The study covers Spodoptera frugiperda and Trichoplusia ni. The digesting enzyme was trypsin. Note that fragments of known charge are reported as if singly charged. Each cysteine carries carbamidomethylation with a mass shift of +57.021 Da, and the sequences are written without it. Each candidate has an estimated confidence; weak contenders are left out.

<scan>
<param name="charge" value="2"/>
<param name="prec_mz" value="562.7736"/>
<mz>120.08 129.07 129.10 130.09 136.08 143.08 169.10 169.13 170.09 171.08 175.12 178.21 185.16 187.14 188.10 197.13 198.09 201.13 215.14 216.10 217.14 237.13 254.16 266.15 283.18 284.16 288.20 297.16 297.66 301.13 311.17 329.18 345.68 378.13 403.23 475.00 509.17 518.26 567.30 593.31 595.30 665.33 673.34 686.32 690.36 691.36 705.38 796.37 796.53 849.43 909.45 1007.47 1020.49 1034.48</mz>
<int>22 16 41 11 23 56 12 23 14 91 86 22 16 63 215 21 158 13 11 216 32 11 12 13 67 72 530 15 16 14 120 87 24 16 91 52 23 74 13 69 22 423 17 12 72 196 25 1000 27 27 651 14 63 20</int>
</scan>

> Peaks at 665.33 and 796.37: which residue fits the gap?
The separation is 131.04, consistent with methionine (M) at residue mass 131.04.

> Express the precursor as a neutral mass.
It comes to 1123.533 Da, via (m/z − 1.00728) × 2.

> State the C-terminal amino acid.
R = arginine.

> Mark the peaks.
| m/z | ion |
|---|---|
| 120.08 | imm(F) |
| 175.12 | y1 |
| 187.14 | internal TI-CO |
| 188.10 | a2 |
| 197.13 | internal TI-H2O |
| 198.09 | b2-H2O |
| 215.14 | internal TI |
| 216.10 | b2 |
| 288.20 | y2 |
| 311.17 | b3-H2O |
| 329.18 | b3 |
| 403.23 | y3 |
| 509.17 | internal MFDD |
| 518.26 | y4 |
| 665.33 | y5 |
| 796.37 | y6 |
| 909.45 | y7 |

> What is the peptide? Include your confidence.
NTIMFDDIR 0.99

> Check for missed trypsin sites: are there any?
Count: 0.

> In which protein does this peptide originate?
Ubiquitin-like domain-containing CTD phosphatase 1 (LOC118270351, A0A2H1VVM5, Spodoptera frugiperda), residues 252 to 260; it is shared, with other genes numbering 1.

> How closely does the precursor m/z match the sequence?
The calculated m/z comes out at 562.7739, for an error of -0.5 ppm.

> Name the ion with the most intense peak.
The signal at m/z 796.37 is annotated y6: the last 6 residues (MFDDIR), charge 1+.